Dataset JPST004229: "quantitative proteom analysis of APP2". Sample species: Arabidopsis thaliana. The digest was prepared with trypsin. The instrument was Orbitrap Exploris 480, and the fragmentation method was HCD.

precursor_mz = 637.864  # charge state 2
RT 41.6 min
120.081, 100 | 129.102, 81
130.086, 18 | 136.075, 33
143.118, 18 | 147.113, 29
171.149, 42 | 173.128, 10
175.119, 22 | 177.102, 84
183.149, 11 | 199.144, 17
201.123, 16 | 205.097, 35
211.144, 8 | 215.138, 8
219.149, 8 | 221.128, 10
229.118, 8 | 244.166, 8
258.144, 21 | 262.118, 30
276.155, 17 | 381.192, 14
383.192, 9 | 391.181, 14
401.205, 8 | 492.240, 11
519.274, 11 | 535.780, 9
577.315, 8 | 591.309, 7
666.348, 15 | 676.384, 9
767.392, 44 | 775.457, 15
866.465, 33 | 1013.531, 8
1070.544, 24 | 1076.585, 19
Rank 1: VVDSVVVTELSK (confidence 99%)
Calculated monoisotopic mass: 1273.7129 Da
Intensity explained: 29%
Cleavages seen: 6 of 11
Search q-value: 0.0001
Species: Arabidopsis thaliana
Labelled peaks: 147.11 -> y1; 577.32 -> y5; 676.38 -> y6; 775.46 -> y7; 1076.59 -> y10; 199.14 -> b2; 401.21 -> b4; 129.10 -> y1-H2O; 130.09 -> y1-NH3; 383.19 -> b4-H2O; 171.15 -> a2